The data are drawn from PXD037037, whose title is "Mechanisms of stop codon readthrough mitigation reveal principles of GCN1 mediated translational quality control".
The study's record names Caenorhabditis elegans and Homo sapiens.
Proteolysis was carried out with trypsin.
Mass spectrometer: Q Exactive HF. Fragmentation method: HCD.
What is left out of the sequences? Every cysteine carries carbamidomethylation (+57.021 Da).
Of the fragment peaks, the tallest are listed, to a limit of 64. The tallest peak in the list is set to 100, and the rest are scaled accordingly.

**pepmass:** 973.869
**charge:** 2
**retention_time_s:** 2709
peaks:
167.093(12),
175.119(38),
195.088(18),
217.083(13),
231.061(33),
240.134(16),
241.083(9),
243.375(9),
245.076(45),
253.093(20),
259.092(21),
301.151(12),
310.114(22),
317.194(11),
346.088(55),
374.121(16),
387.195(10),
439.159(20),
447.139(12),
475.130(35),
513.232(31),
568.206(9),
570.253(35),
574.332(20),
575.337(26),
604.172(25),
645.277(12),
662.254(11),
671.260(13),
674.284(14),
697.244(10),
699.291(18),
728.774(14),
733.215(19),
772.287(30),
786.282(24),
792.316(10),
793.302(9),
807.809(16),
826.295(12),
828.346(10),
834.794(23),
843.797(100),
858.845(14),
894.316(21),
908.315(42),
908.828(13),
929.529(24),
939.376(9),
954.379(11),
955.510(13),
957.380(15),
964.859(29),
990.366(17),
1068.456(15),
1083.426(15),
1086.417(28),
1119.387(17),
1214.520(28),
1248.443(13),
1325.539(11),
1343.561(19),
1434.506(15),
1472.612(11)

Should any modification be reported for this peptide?
No reportable modification.

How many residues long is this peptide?
Length: 16 residues.

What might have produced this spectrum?
DDDEEEKEEEEGHDEL
Chance of being right: 99%

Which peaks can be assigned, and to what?
mz,ion
167.09,internal-GH-CO
195.09,internal-GH
217.08,internal-DE-CO
231.06,b(2)
241.08,internal-EE-H2O
245.08,internal-DE
253.09,internal-HD
259.09,internal-EE
310.11,internal-GHD
346.09,b(3)
374.12,internal-DEE
439.16,internal-EGHD
447.14,a(4)
475.13,b(4)
513.23,y(4)
570.25,y(5)
604.17,b(5)
699.29,y(6)
733.22,b(6)
786.28,b(13)(2+)
792.32,y(13)-H2O(2+)
828.35,y(7)
834.79,b(14)-H2O(2+)
843.80,b(14)(2+)
858.85,y(14)(2+)
908.32,b(15)(2+)
939.38,y(8)-H2O
957.38,y(8)
964.86,p-H2O(2+)
990.37,b(8)
1086.42,y(9)
1119.39,b(9)
1214.52,y(10)
1248.44,b(10)
1325.54,y(11)-H2O
1343.56,y(11)
1434.51,b(12)
1472.61,y(12)

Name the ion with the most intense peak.
That peak, m/z 843.797, is b(14)(2+): the first 14 residues (DDDEEEKEEEEGHD), charge 2+.

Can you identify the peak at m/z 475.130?
m/z 475.130 is b(4): the first 4 residues (DDDE), charge 1+.

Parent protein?
Calreticulin (crt-1, P27798, Caenorhabditis elegans), residues 380 to 395.

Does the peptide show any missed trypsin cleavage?
1, after K7.